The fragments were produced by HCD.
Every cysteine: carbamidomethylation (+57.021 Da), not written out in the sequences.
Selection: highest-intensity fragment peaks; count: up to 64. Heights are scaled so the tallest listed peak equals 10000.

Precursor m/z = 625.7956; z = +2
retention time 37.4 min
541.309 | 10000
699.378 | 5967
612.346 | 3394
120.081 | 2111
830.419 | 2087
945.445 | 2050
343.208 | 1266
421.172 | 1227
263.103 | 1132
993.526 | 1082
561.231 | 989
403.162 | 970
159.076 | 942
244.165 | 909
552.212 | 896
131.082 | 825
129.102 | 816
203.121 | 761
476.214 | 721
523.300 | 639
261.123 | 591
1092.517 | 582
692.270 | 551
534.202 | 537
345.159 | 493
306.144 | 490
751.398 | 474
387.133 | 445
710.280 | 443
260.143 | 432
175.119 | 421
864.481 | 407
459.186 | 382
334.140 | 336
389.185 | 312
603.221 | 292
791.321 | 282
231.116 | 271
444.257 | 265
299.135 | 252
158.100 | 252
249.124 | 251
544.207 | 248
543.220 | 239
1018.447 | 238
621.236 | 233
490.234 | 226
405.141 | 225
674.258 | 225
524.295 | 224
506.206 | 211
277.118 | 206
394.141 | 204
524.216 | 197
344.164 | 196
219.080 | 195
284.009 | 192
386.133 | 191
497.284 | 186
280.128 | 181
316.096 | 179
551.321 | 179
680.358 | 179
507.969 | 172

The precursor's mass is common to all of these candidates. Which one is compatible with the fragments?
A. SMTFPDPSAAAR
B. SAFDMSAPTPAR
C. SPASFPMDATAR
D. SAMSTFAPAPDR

B, that is, SAFDMSAPTPAR.

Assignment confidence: very high, 99%
Peak labels: {"175.12": "y(1)", "343.21": "y(3)", "444.26": "y(4)", "541.31": "y(5)", "612.35": "y(6)", "699.38": "y(7)", "830.42": "y(8)", "945.45": "y(9)", "1092.52": "y(10)", "159.08": "b(2)", "306.14": "b(3)", "421.17": "b(4)", "552.21": "b(5)", "710.28": "b(7)", "523.30": "y(5)-H2O", "403.16": "b(4)-H2O", "534.20": "b(5)-H2O", "621.24": "b(6)-H2O", "692.27": "b(7)-H2O", "131.08": "a(2)", "524.22": "a(5)", "219.08": "internal MS", "263.10": "internal FD", "334.14": "internal AFD", "394.14": "internal FDM", "405.14": "internal DMSA", "120.08": "Imm-F"}